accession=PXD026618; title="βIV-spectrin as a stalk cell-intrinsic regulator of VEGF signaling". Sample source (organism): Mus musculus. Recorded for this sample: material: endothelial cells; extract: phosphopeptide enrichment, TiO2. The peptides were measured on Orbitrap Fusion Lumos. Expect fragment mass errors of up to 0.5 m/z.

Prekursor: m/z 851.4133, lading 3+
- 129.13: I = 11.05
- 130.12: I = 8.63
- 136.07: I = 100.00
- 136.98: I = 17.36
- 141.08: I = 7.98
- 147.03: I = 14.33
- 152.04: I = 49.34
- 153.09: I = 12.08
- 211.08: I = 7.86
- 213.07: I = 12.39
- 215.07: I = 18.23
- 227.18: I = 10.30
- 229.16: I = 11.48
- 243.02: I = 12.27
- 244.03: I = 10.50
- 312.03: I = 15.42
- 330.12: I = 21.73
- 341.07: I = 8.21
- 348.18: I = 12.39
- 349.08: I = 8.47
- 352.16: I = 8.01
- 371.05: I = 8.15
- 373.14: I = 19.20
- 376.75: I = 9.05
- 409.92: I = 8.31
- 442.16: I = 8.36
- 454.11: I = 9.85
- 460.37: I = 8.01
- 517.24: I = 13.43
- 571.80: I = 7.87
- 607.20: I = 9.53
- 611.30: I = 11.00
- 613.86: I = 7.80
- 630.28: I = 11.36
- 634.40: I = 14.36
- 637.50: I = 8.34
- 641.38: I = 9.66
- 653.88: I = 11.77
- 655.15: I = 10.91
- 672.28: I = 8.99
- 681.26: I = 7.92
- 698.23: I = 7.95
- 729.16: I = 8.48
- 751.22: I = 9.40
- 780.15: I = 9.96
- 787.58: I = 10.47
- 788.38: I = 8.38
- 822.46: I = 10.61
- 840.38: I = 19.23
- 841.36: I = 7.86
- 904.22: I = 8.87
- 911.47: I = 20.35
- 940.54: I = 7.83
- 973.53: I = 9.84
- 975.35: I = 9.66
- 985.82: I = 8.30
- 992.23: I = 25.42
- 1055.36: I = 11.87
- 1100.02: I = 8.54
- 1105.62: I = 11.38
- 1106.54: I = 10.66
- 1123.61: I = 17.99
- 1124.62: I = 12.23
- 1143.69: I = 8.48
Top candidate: LEQTPVRDPS[+79.9663]PEPDAPLLGSPEK
Reliability: possible, 60%
Alternative assignments: LEQT[+79.9663]PVRDPSPEPDAPLLGSPEK (unlikely, 35%)
From protein: Protein CASC3 (Casc3, Q8K3W3); Location: 351-373; Neutral mass: 2551.218 Da
Assigned peaks under the best match:
992.23  y(19)-H3PO4²⁺ or y(18)²⁺
911.47  y(9)
840.38  y(8)
373.14  y(3)
215.07  a(2)
1123.61  y(11)
147.03  y(1)
517.24  y(5)
243.02  b(2)
1124.62  y(11) isotope
630.28  y(6)
822.46  y(8)-H2O
442.16  y(4)-H2O
371.05  b(3)
841.36  y(8) isotope